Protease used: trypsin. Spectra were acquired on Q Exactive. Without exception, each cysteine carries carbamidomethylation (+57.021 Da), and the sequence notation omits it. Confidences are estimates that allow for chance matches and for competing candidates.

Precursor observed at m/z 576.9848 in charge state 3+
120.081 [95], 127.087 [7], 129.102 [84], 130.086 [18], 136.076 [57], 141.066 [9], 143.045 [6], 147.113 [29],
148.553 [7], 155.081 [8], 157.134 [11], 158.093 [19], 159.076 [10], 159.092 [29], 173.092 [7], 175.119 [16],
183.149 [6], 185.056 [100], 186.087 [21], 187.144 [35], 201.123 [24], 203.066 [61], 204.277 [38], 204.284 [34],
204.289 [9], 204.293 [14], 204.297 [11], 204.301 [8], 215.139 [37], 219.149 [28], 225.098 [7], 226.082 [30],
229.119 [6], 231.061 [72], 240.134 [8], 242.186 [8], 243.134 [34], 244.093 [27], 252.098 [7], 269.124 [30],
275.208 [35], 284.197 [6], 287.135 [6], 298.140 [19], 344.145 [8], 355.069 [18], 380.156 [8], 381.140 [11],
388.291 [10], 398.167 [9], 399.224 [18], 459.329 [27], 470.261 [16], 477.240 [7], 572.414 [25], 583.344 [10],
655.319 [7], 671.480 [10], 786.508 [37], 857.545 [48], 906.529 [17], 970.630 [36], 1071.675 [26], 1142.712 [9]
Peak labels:
129.102 y1-H2O
130.086 y1-NH3
147.113 y1
203.066 a2
231.061 b2
269.124 int. NAT-H2O
275.208 y2
284.197 int. VLA
287.135 int. NAT
344.145 b3
388.291 y3
399.224 int. LADV
459.329 y4
572.414 y5
671.480 y6
786.508 y7
857.545 y8
970.630 y9
1071.675 y10
1142.712 y11
Peptide call: DDLENATLADVLALKK
P(correct): 99%
Competing matches: none in contention
Molecular formula: C75H129N19O27
Theoretical neutral mass: 1727.9305 Da
Explained intensity: 40%
Bonds covered: 13 of 15
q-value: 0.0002
Order not fixed by the main ion series: E4-N5